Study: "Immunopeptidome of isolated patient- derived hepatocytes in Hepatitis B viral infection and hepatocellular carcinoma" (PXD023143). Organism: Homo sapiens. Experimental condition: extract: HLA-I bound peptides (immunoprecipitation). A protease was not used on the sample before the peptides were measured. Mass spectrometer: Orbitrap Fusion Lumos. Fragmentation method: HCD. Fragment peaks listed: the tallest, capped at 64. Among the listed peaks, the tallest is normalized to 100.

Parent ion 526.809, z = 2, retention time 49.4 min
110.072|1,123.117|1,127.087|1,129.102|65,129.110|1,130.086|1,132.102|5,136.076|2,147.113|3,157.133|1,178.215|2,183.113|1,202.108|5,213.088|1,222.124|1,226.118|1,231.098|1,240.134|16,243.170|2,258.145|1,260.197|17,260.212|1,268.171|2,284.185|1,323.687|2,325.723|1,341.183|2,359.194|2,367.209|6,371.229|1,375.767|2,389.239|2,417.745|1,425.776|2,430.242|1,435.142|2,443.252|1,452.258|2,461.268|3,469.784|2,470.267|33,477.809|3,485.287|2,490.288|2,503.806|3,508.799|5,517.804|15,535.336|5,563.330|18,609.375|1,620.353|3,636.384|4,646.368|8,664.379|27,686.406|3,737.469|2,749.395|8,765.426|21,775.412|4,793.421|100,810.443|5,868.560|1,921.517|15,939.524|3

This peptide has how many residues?
The peptide is 9 residues long.

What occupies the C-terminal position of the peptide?
Leucine or isoleucine, symbol L/I.

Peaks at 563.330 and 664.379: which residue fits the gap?
gap=101.049; residue=threonine (T); residue mass=101.048

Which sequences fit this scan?
[-17.0265]-QVRPVTEKL
Probability: 99%

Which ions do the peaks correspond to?
132.10 = y1; 183.11 = a2; 213.09 = TE-H2O internal; 231.10 = TE internal; 240.13 = EK-H2O internal; 243.17 = y2-NH3; 258.15 = EK internal; 260.20 = y2; 323.69 = b6-H2O^2; 341.18 = TEK-H2O internal; 359.19 = TEK internal; 367.21 = b3; 371.23 = y3-H2O; 389.24 = y3; 452.26 = b8-H2O^2; 490.29 = y4; 517.80 = prec-H2O^2; 535.34 = a5; 563.33 = b5; 636.38 = a6; 646.37 = b6-H2O; 664.38 = b6; 686.41 = y6; 765.43 = a7; 775.41 = b7-H2O; 793.42 = b7; 921.52 = b8

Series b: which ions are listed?
b3, b5, b6, b7 and b8.

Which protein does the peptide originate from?
V-type proton ATPase catalytic subunit A (ATP6V1A, P38606), residues 213 to 221.

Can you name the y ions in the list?
y1, y2, y3, y4 and y6.

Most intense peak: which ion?
The ion b7 gives the peak at m/z 793.421; it corresponds to the first 7 residues (QVRPVTE), charge 1+.